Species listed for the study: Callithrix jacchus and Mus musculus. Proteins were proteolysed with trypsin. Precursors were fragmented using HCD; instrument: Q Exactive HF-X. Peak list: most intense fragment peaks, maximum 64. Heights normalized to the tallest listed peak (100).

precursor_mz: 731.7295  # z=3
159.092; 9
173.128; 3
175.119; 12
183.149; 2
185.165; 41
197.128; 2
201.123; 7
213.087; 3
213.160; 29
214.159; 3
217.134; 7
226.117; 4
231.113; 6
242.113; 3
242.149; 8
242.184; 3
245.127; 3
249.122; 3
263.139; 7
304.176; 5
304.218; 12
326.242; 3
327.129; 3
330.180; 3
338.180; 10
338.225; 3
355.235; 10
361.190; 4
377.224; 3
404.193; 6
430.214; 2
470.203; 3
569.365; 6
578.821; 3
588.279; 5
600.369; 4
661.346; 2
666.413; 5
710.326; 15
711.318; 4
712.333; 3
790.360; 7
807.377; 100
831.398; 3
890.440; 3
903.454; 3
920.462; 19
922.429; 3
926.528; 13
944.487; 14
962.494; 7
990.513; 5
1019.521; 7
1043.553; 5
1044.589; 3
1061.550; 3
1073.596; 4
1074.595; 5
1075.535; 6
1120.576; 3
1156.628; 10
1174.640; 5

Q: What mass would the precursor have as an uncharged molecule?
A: 2192.167 Da, from (m/z − 1.00728) × 3.

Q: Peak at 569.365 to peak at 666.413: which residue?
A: Subtraction gives 97.048, which matches the residue mass of proline (P) (97.053).

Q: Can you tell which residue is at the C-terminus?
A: Arginine (R)

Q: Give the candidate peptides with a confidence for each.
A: LVLKDPPYFTVLPGWEYR, 99%

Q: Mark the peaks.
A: 807.377 is y6, 185.165 is a2, 213.160 is b2, 920.462 is y7, 710.326 is y5, 926.528 is b8, 175.119 is y1, 338.180 is y2, 1156.628 is b10-18, 159.092 is immonium W, 1019.521 is y8, 201.123 is internal-TV, 790.360 is y6-17, 231.113 is internal-FT-18, 569.365 is b5, 404.193 is y6^2, 666.413 is b6, 1074.595 is b9+i, 1174.640 is b10, 1073.596 is b9, 242.184 is internal-LK, 578.821 is b10-18^2, 249.122 is internal-FT, 173.128 is internal-TV-28, 470.203 is internal-PGWE, 213.087 is internal-DP, 326.242 is b3, 1120.576 is y9

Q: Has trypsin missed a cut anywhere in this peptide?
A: The peptide has 1, after K4.

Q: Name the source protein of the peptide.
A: Protein turtle homolog B (Igsf9b, E9PZ19, Mus musculus), residues 414 to 431 (other genes whose proteins hold it: 1).